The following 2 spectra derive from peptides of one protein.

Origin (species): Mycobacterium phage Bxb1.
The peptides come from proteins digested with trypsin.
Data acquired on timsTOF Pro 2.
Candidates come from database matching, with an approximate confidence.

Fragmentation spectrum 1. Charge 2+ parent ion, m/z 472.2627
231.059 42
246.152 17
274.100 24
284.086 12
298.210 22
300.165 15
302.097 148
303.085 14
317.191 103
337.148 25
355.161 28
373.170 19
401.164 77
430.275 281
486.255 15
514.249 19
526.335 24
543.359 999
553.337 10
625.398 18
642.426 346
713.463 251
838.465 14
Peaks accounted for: y2 at 246.15 | y3 at 317.19 | y4 at 430.28 | y5 at 543.36 | y6 at 642.43 | y7 at 713.46 | b2 at 231.06 | b3 at 302.10 | b4 at 401.16 | b5 at 514.25 | y3-NH3 at 300.17 | y5-NH3 at 526.34 | y6-NH3 at 625.40 | b3-H2O at 284.09 | a3 at 274.10 | a4 at 373.17 | a5 at 486.26 | internal LIA at 298.21
What it could be:
- DDAVLIAAR | 99%

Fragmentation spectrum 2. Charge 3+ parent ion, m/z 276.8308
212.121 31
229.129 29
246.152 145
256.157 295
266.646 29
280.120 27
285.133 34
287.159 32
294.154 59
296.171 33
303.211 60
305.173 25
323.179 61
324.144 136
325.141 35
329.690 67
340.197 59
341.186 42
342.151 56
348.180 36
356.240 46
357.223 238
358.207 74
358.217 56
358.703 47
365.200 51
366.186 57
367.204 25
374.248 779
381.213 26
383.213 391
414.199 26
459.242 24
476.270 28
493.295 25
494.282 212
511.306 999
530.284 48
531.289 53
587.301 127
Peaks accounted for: y2 at 303.21 | y3 at 374.25 | y4 at 511.31 | y4++ at 256.16 | y5++ at 329.69 | y6++ at 358.21 | y3-H2O at 356.24 | y3-NH3 at 357.22 | y4-H2O at 493.30 | y4-NH3 at 494.28 | internal FH at 285.13 | internal GFH at 342.15 | internal HAR at 365.20
What it could be:
- LGFHARK | 99%

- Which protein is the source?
  Major tail protein (19, Q9B0A2).

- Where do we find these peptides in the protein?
  DDAVLIAAR (5-13), LGFHARK (142-148).

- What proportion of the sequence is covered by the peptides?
  16 of 283 amino acid residues (6%).